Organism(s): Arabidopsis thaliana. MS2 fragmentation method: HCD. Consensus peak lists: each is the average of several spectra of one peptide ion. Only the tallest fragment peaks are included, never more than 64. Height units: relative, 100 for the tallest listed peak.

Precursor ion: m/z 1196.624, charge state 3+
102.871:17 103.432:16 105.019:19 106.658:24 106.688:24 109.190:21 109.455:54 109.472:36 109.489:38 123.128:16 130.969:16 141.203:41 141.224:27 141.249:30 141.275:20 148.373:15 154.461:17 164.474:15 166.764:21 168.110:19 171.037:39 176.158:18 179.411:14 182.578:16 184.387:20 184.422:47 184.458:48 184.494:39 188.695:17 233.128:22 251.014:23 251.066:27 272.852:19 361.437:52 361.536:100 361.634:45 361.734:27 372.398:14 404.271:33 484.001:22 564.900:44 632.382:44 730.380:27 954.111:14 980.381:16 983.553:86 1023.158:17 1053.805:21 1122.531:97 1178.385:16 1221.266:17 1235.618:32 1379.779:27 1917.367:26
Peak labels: 404.271 b1; 632.382 b3; 983.553 y10; 1122.531 b8; 1235.618 b9; 1379.779 y14
Candidate: [+304.2054]-VLDAC[+57.0215]GSDIIELGVPYSDPLADGPVIQAAATR (confidence 0.60)